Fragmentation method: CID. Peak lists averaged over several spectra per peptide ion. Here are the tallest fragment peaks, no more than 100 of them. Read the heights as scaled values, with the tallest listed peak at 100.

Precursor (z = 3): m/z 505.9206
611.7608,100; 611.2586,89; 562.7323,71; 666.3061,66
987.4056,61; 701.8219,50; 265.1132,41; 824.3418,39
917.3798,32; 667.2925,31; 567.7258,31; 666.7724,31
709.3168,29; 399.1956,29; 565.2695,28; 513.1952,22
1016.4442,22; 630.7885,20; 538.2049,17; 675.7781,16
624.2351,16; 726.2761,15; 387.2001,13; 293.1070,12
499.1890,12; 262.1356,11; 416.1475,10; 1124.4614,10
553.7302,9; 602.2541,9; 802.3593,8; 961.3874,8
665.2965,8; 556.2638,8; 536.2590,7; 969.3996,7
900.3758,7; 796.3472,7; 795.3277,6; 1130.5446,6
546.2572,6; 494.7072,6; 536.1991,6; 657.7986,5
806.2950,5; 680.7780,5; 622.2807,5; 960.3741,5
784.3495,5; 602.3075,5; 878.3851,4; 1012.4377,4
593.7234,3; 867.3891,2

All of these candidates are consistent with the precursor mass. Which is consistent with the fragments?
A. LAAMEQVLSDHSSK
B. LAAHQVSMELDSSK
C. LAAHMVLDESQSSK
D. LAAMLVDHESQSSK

D fits best. Per candidate, the matched b and y ions number 5 for A, 3 for B, 5 for C and 10 for D.

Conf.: 99%
Ions assigned: {"y5": 536.2590, "y6": 665.2965, "y7": 802.3593, "y8": 917.3798, "y9": 1016.4442, "y10^2": 565.2695, "y11^2": 630.7885, "y12^2": 666.3061, "y13^2": 701.8219, "b4": 387.2001, "y7-H2O": 784.3495, "y10-H2O^2": 556.2638, "y11-NH3^2": 622.2807, "y12-NH3^2": 657.7986}